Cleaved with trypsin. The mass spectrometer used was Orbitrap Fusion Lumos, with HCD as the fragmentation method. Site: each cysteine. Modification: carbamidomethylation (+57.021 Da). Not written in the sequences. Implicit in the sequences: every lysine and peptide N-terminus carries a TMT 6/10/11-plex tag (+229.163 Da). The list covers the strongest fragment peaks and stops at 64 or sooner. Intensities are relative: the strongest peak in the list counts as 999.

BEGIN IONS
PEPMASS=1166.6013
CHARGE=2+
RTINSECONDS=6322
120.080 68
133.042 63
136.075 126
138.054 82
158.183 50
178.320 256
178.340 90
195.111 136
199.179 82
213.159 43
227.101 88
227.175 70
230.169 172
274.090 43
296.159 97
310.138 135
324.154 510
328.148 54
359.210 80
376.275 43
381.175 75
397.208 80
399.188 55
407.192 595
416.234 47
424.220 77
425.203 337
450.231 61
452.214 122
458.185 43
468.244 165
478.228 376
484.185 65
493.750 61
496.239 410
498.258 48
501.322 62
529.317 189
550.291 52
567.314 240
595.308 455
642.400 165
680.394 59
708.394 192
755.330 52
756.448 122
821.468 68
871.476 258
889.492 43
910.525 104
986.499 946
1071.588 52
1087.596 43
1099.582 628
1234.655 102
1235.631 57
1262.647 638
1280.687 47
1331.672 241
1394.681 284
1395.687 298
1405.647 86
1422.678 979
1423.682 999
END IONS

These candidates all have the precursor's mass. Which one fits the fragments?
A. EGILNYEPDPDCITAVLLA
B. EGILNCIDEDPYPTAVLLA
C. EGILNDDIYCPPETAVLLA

C, that is, EGILNDDIYCPPETAVLLA. Count of matched b and y ions: 5 for A, 5 for B and 11 for C.

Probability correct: 99%
Ion assignments: 133.04 [imm C(cam)]; 136.08 [imm Y]; 230.17 [tag ion]; 310.14 [int(PET-18)]; 324.15 [int(PPE)]; 328.15 [int(PET)]; 359.21 [b1]; 399.19 [int(PETA)]; 416.23 [b2]; 425.20 [int(PPET)]; 458.19 [int(LNDD)]; 484.19 [int(CPPE)]; 496.24 [int(PPETA)]; 498.26 [int(PETAV)]; 501.32 [a3]; 529.32 [b3]; 595.31 [int(PPETAV)]; 642.40 [b4]; 756.45 [b5]; 871.48 [b6]; 910.53 [y9]; 986.50 [b7]; 1071.59 [a8]; 1099.58 [b8]; 1234.66 [a9]; 1262.65 [b9]; 1394.68 [a10]; 1395.69 [a10 M+1]; 1405.65 [b10-17]; 1422.68 [b10]; 1423.68 [b10 M+1]